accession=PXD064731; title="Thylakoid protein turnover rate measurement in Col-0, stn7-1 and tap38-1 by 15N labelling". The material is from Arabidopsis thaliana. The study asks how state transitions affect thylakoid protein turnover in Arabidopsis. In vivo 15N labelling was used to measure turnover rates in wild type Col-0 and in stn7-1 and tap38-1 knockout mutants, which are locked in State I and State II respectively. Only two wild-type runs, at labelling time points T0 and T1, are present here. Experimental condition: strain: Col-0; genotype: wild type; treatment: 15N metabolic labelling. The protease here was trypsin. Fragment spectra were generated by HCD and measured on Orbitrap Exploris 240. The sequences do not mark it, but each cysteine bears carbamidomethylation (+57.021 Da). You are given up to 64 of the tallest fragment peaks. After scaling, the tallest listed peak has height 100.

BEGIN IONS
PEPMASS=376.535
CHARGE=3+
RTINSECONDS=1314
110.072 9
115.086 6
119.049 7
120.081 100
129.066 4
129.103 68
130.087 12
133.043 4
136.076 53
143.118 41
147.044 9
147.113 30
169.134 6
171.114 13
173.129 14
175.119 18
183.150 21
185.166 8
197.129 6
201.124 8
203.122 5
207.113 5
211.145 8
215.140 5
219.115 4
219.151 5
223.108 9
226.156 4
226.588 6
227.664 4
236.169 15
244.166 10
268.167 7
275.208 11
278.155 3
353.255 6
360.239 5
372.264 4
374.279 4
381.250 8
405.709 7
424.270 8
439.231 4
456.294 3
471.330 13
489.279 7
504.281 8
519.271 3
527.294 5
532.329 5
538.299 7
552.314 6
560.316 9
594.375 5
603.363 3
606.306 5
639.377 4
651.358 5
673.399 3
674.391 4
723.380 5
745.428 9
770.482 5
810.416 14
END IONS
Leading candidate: FGISYAEGKR - very strong
Calculated mass: 1126.5771 Da
Explained intensity: 30%
Precursor neutral mass: 1126.583 Da
Order taken from the database: F1-I3, G8-K9
Matched peaks:
120.081  Imm-F
136.076  Imm-Y
175.119  y1
360.239  y3
405.709  y7++
489.279  y4
560.316  y5
723.380  y6
810.416  y7